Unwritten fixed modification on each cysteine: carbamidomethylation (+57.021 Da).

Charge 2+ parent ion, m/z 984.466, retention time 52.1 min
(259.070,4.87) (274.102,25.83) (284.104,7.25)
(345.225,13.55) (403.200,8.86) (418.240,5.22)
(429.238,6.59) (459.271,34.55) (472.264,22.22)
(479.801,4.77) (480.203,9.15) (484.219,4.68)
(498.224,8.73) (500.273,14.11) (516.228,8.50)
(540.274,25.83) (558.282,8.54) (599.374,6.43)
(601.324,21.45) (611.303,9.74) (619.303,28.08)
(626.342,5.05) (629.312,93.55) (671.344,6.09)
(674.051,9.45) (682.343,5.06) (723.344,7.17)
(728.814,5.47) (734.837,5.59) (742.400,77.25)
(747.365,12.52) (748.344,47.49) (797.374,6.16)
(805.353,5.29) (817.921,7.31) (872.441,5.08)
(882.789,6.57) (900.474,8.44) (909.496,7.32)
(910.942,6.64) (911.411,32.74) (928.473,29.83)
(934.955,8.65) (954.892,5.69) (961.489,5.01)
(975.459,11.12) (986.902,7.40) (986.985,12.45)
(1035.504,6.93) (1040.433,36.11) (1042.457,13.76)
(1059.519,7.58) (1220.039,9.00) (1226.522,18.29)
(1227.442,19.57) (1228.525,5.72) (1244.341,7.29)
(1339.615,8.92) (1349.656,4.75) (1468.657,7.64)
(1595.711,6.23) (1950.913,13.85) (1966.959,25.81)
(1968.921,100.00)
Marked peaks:
345.225,y3 +IGR
459.271,y4 +N
619.303,y5 +C
748.344,y6 +E
911.411,y7 +Y
1040.433,y8 +E
1226.522,y9 +W
1339.615,y10 +I
1468.657,y11 +E
734.837,y11(2+)
274.102,b3 +ASD
500.273,b5 +IL
629.312,b6 +E
742.400,b7 +I
928.473,b8 +W
611.303,b6-H2O
601.324,a6
975.459,prec-H2O(2+)
429.238,internal SDIL
Call: ASDILEIWEYECNIGR (firm)
Chemical formula: C86H130N22O29S
Monoisotopic mass: 1966.9095 Da
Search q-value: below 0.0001
Neutral mass: 1966.917 Da
Stretches of unproven order: A1-D3, I14-R16

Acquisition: Organism of origin: Flavobacterium johnsoniae. The protein sample was treated with trypsin for digestion. The instrument in this experiment was timsTOF Pro.